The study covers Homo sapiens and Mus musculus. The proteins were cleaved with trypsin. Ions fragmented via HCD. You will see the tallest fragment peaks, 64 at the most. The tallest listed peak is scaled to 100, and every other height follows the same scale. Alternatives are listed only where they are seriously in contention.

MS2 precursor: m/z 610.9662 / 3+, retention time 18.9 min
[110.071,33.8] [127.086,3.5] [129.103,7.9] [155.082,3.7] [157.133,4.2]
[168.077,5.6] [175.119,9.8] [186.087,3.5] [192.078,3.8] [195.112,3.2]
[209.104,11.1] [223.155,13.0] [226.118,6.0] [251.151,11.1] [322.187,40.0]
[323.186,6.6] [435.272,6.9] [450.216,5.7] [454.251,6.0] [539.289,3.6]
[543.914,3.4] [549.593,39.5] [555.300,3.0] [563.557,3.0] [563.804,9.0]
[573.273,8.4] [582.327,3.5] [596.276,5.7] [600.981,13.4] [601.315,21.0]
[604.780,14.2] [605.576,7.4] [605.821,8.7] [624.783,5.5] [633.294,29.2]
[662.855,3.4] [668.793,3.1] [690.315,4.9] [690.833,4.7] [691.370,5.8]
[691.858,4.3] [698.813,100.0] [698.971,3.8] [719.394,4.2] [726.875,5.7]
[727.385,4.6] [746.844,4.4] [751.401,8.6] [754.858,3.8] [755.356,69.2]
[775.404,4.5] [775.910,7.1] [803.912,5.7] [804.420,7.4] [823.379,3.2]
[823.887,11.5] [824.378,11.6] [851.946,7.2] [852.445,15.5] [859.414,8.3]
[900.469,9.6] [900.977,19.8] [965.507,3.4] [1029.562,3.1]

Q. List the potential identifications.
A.
#1 IAHIMGPPDRC(cam)EHAAR (confident, 99%)

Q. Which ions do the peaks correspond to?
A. 698.813 -> y12++, 755.356 -> y13++, 322.187 -> b3, 549.593 -> y14+++, 110.071 -> imm. H, 633.294 -> y11++, 604.780 -> y10++, 223.155 -> internal-HI-CO, 823.887 -> y14++, 209.104 -> internal-AH, 251.151 -> internal-HI, 175.119 -> y1, 573.273 -> y15+++, 435.272 -> b4, 454.251 -> y4, 450.216 -> y7++, 624.783 -> y11-NH3++, 746.844 -> y13-NH3++, 157.133 -> a2, 155.082 -> internal-GP, 127.086 -> internal-GP-CO, 195.112 -> internal-PP